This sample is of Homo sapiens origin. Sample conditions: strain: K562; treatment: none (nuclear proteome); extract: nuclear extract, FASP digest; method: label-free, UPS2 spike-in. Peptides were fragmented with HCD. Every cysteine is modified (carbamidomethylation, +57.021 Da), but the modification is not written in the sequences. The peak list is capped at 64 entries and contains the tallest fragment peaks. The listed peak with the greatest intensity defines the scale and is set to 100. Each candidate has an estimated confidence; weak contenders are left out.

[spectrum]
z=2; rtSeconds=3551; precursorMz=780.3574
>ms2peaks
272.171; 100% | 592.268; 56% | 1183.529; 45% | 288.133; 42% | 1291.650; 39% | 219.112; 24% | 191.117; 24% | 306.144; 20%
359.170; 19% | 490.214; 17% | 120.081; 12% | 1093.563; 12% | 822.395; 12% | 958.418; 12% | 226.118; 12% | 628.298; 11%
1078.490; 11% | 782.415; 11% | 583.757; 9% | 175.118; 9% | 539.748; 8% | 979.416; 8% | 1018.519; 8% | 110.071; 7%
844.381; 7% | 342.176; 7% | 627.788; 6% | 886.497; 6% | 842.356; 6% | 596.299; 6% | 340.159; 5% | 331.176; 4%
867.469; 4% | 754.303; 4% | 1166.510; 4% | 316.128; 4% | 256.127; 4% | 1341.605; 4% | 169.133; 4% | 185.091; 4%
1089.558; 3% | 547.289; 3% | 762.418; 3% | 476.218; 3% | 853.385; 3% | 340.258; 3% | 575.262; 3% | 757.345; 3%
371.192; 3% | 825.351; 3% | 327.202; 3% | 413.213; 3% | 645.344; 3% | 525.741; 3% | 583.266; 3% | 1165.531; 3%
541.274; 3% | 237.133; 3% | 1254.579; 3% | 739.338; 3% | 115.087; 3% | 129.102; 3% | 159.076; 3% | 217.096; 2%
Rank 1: AFSAPQNSESQAHVS (almost certain)
Elemental formula: C65H98N20O25 | Theoretical neutral mass: 1558.7012 Da | Precursor mass error: -0.6 ppm | Protein: DNA mismatch repair protein Msh6 (MSH6, P52701) | Residues: 339-353 | Neutral mass: 1558.700 Da | Residues whose order the peaks leave open: A1-F2, P5-Q6, H13-S15
Fragment matches: imm. H (110.071) | imm. F (120.081) | SA internal (159.076) | a2+ (191.117) | b2+ (219.112) | PQ internal (226.118) | HV internal (237.133) | SAP internal (256.127) | b3-H2O+ (288.133) | b3+ (306.144) | PQN internal (340.159) | y3+ (342.176) | b4-H2O+ (359.170) | y4+ (413.213) | y5+ (541.274) | y11-H2O++ (583.266) | y11-NH3++ (583.757) | y11++ (592.268) | y12++ (627.788) | y6+ (628.298) | y7-H2O+ (739.338) | y7+ (757.345) | y8+ (844.381) | y9+ (958.418) | y11-NH3+ (1166.510) | y11+ (1183.529) | y13+ (1341.605)